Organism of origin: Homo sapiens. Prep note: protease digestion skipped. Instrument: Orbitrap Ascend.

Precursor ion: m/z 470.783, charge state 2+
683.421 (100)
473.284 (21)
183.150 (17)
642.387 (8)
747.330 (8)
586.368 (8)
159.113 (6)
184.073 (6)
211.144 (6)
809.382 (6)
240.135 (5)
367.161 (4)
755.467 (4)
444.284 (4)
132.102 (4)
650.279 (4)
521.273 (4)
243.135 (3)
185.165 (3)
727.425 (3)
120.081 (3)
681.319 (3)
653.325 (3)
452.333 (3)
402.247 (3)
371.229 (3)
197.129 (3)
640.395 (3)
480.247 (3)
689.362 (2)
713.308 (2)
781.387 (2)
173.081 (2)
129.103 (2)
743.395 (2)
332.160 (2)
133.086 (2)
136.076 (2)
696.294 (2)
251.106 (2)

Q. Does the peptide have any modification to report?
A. None.

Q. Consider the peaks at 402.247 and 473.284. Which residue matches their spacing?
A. The difference is 71.037, which corresponds to alanine (A), residue mass 71.037.

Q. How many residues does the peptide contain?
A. 9 residues long.

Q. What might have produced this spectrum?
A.
1. GTVPIAINR 0.99

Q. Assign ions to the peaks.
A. 683.421 [y6+], 473.284 [y4+], 183.150 [int(PI-CO)], 586.368 [y5+], 211.144 [int(PI)], 240.135 [b3-H2O+], 402.247 [y3+], 197.129 [int(VP)]

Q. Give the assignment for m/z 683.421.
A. The peak at m/z 683.421 is assigned to y6+, which represents the last 6 residues (PIAINR), charge 1+.

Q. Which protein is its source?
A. Neurexin-2-beta (NRXN2, P58401), residues 71 to 79.

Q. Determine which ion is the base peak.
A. Ion y6+ is the peak at m/z 683.421: the last 6 residues (PIAINR), charge 1+.

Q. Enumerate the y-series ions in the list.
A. y3, y4, y5 and y6.